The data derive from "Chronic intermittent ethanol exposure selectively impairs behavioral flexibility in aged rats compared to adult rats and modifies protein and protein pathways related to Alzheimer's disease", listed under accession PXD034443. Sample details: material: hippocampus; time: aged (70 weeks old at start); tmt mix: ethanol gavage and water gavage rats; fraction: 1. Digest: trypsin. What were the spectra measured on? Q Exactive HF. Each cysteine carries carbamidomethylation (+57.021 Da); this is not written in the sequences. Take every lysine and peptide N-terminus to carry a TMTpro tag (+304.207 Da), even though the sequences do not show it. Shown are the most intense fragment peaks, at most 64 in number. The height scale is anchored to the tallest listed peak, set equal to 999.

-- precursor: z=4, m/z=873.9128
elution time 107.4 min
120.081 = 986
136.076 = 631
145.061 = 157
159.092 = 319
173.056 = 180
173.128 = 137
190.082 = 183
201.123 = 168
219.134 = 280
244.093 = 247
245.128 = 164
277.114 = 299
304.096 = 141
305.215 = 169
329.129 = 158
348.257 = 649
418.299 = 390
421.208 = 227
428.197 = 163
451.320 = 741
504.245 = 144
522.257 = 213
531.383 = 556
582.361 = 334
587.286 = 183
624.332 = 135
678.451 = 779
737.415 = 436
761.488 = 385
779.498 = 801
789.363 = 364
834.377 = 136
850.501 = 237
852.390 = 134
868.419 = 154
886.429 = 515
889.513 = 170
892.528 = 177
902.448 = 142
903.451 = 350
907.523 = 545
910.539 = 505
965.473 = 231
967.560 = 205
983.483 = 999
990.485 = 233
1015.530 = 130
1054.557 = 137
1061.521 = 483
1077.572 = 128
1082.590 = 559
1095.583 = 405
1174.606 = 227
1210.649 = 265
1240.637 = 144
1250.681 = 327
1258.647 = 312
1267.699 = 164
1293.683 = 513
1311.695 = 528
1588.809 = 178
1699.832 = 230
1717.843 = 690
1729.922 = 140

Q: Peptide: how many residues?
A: 28 residues in total.

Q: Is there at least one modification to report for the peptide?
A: No modifications to list.

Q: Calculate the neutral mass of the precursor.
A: Multiplying (m/z − 1.00728) by 4 gives a neutral mass of 3491.622 Da.

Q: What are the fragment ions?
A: immonium F (120.081) | immonium Y (136.076) | int(GS) (145.061) | immonium W (159.092) | int(GD) (173.056) | y2-H2O (201.123) | y2 (219.134) | int(DQ) (244.093) | int(FP) (245.128) | int(MGD) (304.096) | cleaved tag (305.215) | b1 (418.299) | int(PPPE) (421.208) | int(PPPET) (522.257) | b2 (531.383) | b3 (678.451) | b4-H2O (761.488) | b4 (779.498) | y8-H2O (868.419) | y8 (886.429) | b5-H2O (892.528) | b5 (910.539) | y9-H2O (965.473) | b6 (967.560) | y9 (983.483) | b7 (1082.590) | b8 (1210.649) | b9-H2O (1293.683) | b9 (1311.695) | b11 (1588.809) | b12-H2O (1699.832) | b12 (1717.843)

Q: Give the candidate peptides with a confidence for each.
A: LIFTMGDQTYNEMGDVDQFPPPETWGSL, 99%

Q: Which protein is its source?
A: Golgi associated, gamma adaptin ear containing, ARF binding protein 1 (Gga1, A0A8I6GLY6), residues 608 to 635.

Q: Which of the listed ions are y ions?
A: y2, y8 and y9.